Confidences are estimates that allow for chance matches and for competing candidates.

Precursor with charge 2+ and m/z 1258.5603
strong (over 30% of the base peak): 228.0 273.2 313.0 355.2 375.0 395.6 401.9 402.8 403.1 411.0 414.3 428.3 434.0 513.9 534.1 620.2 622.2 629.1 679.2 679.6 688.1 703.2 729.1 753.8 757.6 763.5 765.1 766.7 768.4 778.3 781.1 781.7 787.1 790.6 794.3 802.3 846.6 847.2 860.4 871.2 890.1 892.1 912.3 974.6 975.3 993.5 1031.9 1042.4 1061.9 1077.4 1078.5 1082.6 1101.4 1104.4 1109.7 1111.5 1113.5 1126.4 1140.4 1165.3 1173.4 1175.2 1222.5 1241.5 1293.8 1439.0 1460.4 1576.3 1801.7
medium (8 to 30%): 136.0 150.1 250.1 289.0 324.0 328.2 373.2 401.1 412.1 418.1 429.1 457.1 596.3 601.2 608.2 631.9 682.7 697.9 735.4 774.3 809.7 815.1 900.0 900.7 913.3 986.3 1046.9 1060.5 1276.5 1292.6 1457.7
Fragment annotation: 679.2 = y5; 794.3 = y6; 1801.7 = y15; 1077.4 = y9; 289.0 = y2; 1060.5 = y9-NH3; 136.0 = imm. Y; 1276.5 = b11
Top hit: DFFM[Oxidation]SATEAMEYGIIDQVYNR (0.65); alternatively DFFMSATEAM[Oxidation]EYGIIDQVYNR (0.25)
Too few site-determining ions to place the modification firmly.

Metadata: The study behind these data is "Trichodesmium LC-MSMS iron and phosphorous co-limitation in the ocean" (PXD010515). The origin of the sample is Trichodesmium erythraeum IMS101. Sample details: strain: IMS101. Enzymatic digestion was performed using trypsin. The peptides were measured on Orbitrap Fusion. Fragment tolerance: 0.5 m/z.